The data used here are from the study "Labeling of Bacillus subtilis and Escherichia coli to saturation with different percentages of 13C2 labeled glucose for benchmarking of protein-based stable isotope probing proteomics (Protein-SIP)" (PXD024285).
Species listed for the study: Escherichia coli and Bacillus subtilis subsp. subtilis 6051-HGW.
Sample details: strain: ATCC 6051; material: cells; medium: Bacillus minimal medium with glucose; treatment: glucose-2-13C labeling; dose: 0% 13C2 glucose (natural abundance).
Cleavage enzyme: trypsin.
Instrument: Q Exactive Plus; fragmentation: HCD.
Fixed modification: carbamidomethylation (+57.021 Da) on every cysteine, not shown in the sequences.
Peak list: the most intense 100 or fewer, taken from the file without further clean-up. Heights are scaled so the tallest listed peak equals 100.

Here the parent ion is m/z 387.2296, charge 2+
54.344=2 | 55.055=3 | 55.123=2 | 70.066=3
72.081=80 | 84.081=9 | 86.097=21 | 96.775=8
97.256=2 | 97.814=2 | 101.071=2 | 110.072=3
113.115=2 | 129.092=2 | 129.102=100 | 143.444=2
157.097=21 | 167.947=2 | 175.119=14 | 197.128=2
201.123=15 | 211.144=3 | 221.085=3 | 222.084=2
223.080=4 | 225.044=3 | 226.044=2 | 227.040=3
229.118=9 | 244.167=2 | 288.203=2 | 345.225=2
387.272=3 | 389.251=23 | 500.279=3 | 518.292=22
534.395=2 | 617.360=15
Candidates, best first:
1. GVVETLR [secure]
Molecular formula: C33H60N10O11
Calculated monoisotopic mass: 772.4443 Da
Bond coverage: 5 of 6
Source protein: ATP synthase subunit alpha (atpA, P37808)
Protein positions: 207-213
Neutral mass: 772.445 Da
Order not shown by the fragments: G1-V2
Marked peaks:
m/z 175.119: y1
m/z 288.203: y2
m/z 389.251: y3
m/z 518.292: y4
m/z 617.360: y5
m/z 157.097: b2
m/z 500.279: y4-18
m/z 129.102: a2
m/z 201.123: int(VE-28)
m/z 229.118: int(VE)
m/z 72.081: immonium V
m/z 86.097: immonium L/I